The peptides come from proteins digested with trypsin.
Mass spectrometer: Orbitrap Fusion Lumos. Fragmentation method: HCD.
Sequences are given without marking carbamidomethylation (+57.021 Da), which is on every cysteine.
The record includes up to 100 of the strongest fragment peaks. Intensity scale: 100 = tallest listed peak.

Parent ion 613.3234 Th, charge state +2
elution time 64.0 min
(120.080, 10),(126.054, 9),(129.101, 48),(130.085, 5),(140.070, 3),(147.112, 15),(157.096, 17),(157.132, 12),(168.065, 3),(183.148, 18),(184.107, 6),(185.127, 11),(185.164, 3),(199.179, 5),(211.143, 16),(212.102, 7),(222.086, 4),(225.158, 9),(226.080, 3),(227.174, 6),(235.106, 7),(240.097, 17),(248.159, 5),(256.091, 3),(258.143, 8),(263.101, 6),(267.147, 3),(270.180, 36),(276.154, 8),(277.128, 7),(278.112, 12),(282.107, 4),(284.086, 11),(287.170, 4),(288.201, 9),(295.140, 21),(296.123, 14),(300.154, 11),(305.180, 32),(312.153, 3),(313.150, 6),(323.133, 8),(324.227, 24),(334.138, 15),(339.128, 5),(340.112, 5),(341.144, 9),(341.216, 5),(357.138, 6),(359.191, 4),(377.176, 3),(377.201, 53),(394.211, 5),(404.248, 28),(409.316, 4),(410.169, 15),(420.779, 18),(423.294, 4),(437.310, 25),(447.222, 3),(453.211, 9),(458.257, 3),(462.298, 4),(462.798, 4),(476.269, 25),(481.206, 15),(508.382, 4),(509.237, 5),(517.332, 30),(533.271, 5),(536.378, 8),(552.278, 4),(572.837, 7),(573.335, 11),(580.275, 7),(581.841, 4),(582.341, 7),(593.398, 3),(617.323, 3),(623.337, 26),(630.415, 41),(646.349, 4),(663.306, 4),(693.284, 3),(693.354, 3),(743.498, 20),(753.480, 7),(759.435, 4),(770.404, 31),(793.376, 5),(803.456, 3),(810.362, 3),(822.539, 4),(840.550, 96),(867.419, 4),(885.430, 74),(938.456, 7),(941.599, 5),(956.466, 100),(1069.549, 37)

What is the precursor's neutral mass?
Neutral mass: 1224.632 Da; formula: (m/z − 1.00728) × 2.

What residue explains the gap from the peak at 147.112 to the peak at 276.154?
The peaks are 129.042 apart, matching glutamate (E) with residue mass 129.043.

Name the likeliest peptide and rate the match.
GVIADFFVTEK
Certainty: 0.99
Competing matches: -

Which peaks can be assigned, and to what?
Imm-F (120.080), a2 (129.101), y1-NH3 (130.085), y1 (147.112), b2 (157.096), y2-H2O (258.143), b3 (270.180), y2 (276.154), internal IAD (300.154), internal ADF (334.138), b4 (341.216), y3-H2O (359.191), y3 (377.201), internal FFV (394.211), internal DFF (410.169), internal IADF (447.222), y4-H2O (458.257), y4 (476.269), internal ADFF (481.206), internal DFFV (509.237), y5 (623.337), y6 (770.404), y7-H2O (867.419), y7 (885.430), y8-H2O (938.456), y8 (956.466), y9 (1069.549)

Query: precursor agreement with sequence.
Theoretical m/z = 613.3268, thus error = -5.5 ppm.

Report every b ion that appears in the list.
b2, b3 and b4.

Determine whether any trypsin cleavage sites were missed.
Missed sites: 0.

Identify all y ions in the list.
y1, y2, y3, y4, y5, y6, y7, y8 and y9.